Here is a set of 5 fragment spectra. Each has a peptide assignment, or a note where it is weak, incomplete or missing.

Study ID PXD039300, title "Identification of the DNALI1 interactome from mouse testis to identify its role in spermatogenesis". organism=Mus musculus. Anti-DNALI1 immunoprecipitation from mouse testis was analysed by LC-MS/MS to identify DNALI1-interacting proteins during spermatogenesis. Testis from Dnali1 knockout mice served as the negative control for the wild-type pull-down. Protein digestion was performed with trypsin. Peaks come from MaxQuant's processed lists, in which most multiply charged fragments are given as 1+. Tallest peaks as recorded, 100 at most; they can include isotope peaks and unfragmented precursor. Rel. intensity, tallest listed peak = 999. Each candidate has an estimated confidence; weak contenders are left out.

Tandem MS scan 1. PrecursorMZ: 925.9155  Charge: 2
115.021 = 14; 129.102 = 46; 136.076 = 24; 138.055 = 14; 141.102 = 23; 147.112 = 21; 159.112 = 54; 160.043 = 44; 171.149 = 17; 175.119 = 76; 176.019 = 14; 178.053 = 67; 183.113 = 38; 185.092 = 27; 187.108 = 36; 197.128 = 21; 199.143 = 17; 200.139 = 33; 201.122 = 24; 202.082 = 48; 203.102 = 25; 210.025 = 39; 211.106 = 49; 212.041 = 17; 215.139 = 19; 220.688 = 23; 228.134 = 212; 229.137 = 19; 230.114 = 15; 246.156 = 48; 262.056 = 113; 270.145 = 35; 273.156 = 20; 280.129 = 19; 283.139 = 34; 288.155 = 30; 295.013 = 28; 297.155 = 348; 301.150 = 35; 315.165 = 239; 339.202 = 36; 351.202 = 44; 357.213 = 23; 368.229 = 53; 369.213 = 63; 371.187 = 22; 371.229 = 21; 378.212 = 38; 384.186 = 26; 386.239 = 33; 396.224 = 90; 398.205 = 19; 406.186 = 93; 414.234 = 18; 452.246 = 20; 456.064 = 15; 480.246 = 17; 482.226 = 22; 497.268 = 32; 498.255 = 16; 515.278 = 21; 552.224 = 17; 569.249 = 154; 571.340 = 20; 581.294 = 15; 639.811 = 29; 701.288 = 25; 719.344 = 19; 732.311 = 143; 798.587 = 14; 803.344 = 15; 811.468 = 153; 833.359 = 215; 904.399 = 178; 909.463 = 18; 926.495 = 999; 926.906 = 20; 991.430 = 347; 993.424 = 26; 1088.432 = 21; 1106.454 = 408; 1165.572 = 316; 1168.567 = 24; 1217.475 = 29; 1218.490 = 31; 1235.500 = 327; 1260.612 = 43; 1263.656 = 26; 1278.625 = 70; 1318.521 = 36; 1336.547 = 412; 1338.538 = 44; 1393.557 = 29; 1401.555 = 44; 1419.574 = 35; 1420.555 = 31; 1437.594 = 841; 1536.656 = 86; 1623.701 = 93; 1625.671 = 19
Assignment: LNSVTTEDSATYYC[+57.0215]AR [likely]
Fragment matches:
- 136.076: Imm-Y
- 159.112: internal-SV-28
- 175.119: y1
- 183.113: internal-VT-18
- 185.092: internal-TT-18
- 187.108: internal-SV
- 200.139: a2
- 201.122: internal-VT
- 202.082: internal-NS
- 203.102: internal-TT
- 211.106: b2-17
- 228.134: b2
- 229.137: b2 isotope
- 246.156: y2
- 270.145: internal-SVT-18
- 283.139: internal-NSV-18
- 288.155: internal-SVT
- 297.155: b3-18
- 301.150: internal-NSV
- 315.165: b3
- 386.239: a4
- 396.224: b4-18
- 406.186: y3
- 414.234: b4
- 497.268: b5-18
- 498.255: b5-17
- 515.278: b5
- 552.224: y4-17
- 569.249: y4
- 732.311: y5
- 803.344: y14-18^2+
- 833.359: y6
- 904.399: y7
- 991.430: y8
- 1106.454: y9
- 1235.500: y10
- 1336.547: y11
- 1419.574: y12-18
- 1420.555: y12-17
- 1437.594: y12
- 1536.656: y13
- 1623.701: y14

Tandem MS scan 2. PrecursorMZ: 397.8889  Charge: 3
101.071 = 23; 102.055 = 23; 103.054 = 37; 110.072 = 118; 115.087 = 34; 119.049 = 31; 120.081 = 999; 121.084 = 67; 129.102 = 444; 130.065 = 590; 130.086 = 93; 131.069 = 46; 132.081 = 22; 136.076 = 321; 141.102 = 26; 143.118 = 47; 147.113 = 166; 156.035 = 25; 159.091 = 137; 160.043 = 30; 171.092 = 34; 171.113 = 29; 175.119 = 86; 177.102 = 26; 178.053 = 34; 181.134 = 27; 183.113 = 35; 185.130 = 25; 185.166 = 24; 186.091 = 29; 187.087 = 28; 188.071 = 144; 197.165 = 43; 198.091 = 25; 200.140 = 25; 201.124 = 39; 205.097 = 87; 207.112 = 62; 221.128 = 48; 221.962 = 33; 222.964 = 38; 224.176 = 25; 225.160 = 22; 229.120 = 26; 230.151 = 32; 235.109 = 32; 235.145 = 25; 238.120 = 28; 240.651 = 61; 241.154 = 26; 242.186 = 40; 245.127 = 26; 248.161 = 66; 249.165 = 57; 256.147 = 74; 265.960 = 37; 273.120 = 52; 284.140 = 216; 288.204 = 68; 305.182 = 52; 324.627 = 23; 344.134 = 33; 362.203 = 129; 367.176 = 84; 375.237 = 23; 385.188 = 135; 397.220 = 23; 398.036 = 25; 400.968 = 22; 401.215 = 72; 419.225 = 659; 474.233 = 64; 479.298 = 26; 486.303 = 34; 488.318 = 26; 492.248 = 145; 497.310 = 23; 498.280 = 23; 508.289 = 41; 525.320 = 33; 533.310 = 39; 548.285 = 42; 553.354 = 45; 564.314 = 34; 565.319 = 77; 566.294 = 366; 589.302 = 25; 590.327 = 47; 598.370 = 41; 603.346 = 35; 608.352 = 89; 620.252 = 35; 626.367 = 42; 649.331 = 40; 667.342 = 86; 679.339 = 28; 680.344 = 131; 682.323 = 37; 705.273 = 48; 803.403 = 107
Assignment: K[+14.0157]VPWTFGGGTK [very likely]
Modifications: methylation on K1
Fragment matches:
- 120.081: Imm-F
- 121.084: Imm-F isotope
- 129.102: y1-18
- 130.086: y1-17
- 147.113: y1
- 159.091: Imm-W
- 224.176: b2-18
- 225.160: b2-17
- 230.151: y2-18
- 242.186: b2
- 248.161: y2
- 273.120: internal-GGGT
- 305.182: y3
- 362.203: y4
- 367.176: internal-PWT-18
- 385.188: internal-PWT
- 401.215: y5-18
- 419.225: y5
- 508.289: b4-17
- 525.320: b4
- 548.285: y6-18
- 566.294: y6
- 598.370: a5
- 608.352: b5-18
- 626.367: b5
- 649.331: y7-18
- 667.342: y7

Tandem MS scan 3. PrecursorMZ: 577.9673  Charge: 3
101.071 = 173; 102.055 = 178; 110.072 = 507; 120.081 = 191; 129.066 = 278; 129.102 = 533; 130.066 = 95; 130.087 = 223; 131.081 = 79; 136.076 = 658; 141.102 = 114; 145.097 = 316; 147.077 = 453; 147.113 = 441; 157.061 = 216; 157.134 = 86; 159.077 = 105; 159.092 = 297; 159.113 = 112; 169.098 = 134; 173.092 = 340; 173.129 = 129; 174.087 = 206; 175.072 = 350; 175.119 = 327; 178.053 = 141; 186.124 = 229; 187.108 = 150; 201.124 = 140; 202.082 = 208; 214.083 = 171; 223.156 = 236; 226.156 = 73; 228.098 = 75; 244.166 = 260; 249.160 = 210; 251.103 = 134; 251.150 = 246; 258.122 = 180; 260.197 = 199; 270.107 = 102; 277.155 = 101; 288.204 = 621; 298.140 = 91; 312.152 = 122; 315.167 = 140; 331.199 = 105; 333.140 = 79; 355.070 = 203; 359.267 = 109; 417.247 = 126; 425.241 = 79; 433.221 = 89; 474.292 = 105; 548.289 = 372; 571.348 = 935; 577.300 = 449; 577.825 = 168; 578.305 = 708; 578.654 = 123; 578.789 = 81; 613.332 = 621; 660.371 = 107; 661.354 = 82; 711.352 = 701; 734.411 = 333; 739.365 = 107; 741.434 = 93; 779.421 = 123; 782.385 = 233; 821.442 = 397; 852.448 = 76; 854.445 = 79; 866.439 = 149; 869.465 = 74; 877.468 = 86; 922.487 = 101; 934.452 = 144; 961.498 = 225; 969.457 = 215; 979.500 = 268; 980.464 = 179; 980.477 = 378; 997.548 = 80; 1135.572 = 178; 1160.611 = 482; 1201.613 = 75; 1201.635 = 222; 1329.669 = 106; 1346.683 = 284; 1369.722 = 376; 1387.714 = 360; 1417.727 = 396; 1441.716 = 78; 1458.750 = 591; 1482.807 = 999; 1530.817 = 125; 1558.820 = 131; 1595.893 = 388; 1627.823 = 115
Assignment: TNVAWYQQKPGQSPK [near certain]
Modifications: none
Peptide ends: one end was not made by the enzyme
Fragment matches:
- 101.071: Imm-Q
- 129.102: y1-18
- 130.087: y1-17
- 136.076: Imm-Y
- 147.113: y1
- 159.092: Imm-W
- 226.156: y2-18
- 244.166: y2
- 298.140: b3-17
- 315.167: b3
- 331.199: y3
- 613.332: y6
- 741.434: y7
- 997.548: y9
- 1160.611: y10
- 1329.669: y11-17
- 1346.683: y11
- 1417.727: y12

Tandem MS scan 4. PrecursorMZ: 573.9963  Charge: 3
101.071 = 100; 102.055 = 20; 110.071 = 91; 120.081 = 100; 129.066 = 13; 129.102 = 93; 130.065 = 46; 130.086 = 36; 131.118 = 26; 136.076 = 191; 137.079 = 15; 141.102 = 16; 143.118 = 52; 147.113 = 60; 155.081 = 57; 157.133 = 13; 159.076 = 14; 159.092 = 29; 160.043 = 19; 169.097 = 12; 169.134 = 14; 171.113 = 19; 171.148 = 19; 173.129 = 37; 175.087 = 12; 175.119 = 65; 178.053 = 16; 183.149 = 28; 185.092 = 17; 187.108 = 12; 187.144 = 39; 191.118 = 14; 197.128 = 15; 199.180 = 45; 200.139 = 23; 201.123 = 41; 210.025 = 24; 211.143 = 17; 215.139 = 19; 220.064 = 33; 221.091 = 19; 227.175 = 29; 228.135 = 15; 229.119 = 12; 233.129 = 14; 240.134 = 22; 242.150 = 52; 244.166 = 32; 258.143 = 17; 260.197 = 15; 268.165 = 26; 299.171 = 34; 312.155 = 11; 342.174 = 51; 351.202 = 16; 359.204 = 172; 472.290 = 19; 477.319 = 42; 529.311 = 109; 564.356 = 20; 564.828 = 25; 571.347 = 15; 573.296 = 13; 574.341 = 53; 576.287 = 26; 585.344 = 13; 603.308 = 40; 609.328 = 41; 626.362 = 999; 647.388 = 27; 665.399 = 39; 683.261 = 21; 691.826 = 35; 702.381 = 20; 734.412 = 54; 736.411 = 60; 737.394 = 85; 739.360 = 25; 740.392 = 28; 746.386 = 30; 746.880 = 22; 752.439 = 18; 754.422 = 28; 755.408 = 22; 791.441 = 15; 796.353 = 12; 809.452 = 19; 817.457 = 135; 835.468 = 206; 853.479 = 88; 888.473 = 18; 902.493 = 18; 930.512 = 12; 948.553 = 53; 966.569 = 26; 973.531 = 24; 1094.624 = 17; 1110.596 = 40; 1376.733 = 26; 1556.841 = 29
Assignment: LLIHSTSTLQPGIPSR [likely]
Fragment matches:
- 101.071: Imm-Q
- 110.071: Imm-H
- 143.118: internal-GI-28
- 155.081: internal-PG
- 171.113: internal-GI
- 175.119: y1
- 183.149: internal-IP-28
- 185.092: internal-PS
- 187.144: internal-TL-28
- 197.128: internal-TL-18
- 199.180: a2
- 211.143: internal-IP
- 215.139: internal-TL
- 227.175: b2
- 228.135: y4-17^2+
- 242.150: internal-LQ
- 268.165: internal-PGI
- 342.174: y3-17
- 359.204: y3
- 472.290: y4
- 477.319: b4
- 529.311: y5
- 564.356: b5
- 626.362: y6
- 647.388: b6-18
- 665.399: b6
- 734.412: b7-18
- 736.411: y7-18
- 737.394: y7-17
- 752.439: b7
- 754.422: y7
- 835.468: b8-18
- 853.479: b8
- 948.553: b9-18
- 966.569: b9
- 1094.624: b10

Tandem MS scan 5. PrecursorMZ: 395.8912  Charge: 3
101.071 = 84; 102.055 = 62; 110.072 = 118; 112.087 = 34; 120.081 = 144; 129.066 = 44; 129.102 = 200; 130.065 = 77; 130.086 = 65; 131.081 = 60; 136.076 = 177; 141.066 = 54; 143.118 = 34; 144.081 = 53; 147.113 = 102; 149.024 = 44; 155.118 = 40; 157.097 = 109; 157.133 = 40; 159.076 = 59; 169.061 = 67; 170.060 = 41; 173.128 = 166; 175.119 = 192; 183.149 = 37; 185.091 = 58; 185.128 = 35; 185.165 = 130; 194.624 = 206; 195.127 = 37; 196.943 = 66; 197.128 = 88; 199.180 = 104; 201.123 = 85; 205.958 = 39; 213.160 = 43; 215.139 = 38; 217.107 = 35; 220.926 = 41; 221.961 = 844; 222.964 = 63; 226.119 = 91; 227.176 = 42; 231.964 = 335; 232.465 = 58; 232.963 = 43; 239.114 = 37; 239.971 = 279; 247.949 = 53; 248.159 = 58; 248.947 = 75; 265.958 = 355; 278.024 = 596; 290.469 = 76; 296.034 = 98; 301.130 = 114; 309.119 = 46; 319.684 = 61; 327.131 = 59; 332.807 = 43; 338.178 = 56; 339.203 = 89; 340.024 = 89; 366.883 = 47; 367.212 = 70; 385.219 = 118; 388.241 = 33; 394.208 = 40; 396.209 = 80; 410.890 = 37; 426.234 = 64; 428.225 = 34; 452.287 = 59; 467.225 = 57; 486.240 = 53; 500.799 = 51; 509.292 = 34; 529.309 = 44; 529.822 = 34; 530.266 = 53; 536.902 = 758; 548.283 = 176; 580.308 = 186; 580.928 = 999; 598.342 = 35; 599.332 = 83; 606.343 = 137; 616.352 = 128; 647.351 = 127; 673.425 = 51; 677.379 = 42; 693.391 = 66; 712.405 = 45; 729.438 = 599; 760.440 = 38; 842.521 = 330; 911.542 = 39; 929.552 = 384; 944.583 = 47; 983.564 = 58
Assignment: QGASQIIAEIR [long shot]
Fragment matches:
- 101.071: a1
- 102.055: Imm-E
- 112.087: Imm-R-17
- 169.061: b2-17
- 175.119: y1
- 239.114: b3-18
- 327.131: b4-17
- 500.799: y9^2+
- 529.309: y10^2+
- 842.521: y7
- 911.542: y8-18
- 929.552: y8
- 983.564: y9-17